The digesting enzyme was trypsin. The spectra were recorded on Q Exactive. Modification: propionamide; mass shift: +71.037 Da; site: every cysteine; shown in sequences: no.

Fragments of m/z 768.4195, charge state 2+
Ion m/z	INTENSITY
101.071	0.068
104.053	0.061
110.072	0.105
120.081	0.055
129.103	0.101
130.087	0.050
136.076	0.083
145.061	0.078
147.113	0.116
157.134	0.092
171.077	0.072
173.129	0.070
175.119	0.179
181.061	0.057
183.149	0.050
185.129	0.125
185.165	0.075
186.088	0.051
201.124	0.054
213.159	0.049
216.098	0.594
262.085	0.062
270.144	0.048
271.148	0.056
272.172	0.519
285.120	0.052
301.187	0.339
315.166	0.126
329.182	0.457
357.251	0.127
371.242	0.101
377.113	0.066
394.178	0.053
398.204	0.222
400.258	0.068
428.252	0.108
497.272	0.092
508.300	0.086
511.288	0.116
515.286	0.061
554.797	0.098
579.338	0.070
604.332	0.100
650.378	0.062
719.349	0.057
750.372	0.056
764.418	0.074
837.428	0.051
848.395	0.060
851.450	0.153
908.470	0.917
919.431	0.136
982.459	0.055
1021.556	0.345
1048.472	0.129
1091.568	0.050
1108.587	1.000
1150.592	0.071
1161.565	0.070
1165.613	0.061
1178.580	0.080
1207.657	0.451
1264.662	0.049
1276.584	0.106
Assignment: SGAIVSIGSNAAHVPR
Confidence: secure, 99%
Modified residues: none; Theoretical neutral mass: 1534.8216 Da; Mass error: +1.9 ppm; Backbone bonds with an ion: 14 of 15; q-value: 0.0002; Observed mass: 1534.824 Da
Annotation: 175.119 [y1], 272.172 [y2], 371.242 [y3], 508.300 [y4], 579.338 [y5], 650.378 [y6], 764.418 [y7], 851.450 [y8], 908.470 [y9], 1021.556 [y10], 1108.587 [y11], 554.797 [y11++], 1207.657 [y12], 604.332 [y12++], 145.061 [b2], 216.098 [b3], 329.182 [b4], 428.252 [b5], 515.286 [b6], 1264.662 [b14], 1091.568 [y11-NH3], 497.272 [b6-H2O], 301.187 [a4], 400.258 [a5], 157.134 [internal AI-CO], 173.129 [internal SI-CO], 185.129 [internal AI], 185.165 [internal IV-CO], 186.088 [internal NA], 201.124 [internal SI], 213.159 [internal IV], 110.072 [immonium H]